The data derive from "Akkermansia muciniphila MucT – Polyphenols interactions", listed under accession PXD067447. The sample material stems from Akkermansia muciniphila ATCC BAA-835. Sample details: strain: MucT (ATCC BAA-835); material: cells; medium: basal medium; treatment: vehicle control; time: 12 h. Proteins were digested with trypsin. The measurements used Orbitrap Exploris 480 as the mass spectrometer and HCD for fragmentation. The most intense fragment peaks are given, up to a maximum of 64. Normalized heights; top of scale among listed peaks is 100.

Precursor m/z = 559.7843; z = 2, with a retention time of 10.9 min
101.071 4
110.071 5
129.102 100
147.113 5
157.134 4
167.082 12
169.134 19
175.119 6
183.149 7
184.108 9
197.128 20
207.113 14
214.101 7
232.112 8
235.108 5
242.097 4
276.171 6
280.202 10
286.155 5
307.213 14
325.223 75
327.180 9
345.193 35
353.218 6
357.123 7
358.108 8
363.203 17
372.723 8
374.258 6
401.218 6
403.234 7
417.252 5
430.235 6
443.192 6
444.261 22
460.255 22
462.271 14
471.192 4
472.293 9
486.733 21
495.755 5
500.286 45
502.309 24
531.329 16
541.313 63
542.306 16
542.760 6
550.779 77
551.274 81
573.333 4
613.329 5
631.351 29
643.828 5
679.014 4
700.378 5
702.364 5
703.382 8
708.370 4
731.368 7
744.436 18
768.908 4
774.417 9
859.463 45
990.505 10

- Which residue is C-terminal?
  Lysine, K.

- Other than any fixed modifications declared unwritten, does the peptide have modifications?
  No.

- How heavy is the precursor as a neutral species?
  Neutral mass: 1117.554 Da; formula: (m/z − 1.00728) × 2.

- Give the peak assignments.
  y1 +K = 147.113; y4 +QAR = 502.309; y5 +E = 631.351; y6 +L = 744.436; y6++ = 372.723; y7 +D = 859.463; y7++ = 430.235; y8 +M = 990.505; y8++ = 495.755; b8++ = 486.733; y1-H2O = 129.102; b2-H2O = 242.097; b3-H2O = 357.123; b3-NH3 = 358.108; b4-NH3 = 471.192; a1 = 101.071; a2 = 232.112; prec-H2O++ = 550.779; prec-NH3++ = 551.274

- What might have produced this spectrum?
  QMDLEQARK
Probability correct: 0.99
Close rivals: nothing close

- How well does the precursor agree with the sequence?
  The calculated m/z equals 559.7848; accordingly, the error equals -0.8 ppm.

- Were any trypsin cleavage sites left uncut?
  1, namely after R8.

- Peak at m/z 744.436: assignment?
  The signal at m/z 744.436 is annotated y6: the last 6 residues (LEQARK), charge 1+.

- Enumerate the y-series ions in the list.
  y1, y4, y5, y6, y7 and y8.